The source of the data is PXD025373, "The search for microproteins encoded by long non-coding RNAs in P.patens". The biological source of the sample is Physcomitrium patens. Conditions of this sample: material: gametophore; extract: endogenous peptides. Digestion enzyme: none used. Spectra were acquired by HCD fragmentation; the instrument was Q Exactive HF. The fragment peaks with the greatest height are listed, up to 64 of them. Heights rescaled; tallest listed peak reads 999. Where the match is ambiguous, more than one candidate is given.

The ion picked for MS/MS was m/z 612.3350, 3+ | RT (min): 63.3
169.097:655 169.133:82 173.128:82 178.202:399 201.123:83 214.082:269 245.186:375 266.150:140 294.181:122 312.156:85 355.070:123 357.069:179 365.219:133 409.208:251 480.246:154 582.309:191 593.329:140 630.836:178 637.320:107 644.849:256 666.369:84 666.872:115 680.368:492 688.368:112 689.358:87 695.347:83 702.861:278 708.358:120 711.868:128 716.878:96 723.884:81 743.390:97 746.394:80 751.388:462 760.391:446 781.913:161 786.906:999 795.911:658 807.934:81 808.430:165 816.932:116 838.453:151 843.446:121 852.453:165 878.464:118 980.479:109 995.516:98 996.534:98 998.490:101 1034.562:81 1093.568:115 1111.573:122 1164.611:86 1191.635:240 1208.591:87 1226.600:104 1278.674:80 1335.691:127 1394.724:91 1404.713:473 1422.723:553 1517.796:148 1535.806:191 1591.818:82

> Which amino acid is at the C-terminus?
Leucine or isoleucine, symbol L/I.

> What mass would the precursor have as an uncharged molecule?
1833.983 Da, the result of (m/z minus 1.00728) times 3.

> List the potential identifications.
APPVDIDGIREPVSGSLL - 99%

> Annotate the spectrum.
y2 +LL (245.186), b2 +AP (169.097), b3 +P (266.150), b4 +V (365.219), b5 +D (480.246), b6 +I (593.329), b7 +D (708.358), b9 +GI (878.464), b10 +R (1034.562), b11^2+ +E (582.309), b12^2+ +P (630.836), b13^2+ +V (680.368), b14^2+ +S (723.884), b16^2+ +GS (795.911), b17^2+ +L (852.453), b15-H2O^2+ (743.390), b16-H2O^2+ (786.906), b17-H2O^2+ (843.446), int PPV (294.181), int PVD (312.156), int PPVD (409.208), int PPVDID (637.320)

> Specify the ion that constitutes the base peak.
m/z 786.906 represents b16-H2O^2+, namely the first 16 residues (APPVDIDGIREPVSGS), charge 2+ after loss of water.

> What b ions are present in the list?
b2, b3, b4, b5, b6, b7, b9, b10, b11, b12, b13, b14, b16 and b17.

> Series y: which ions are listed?
y2.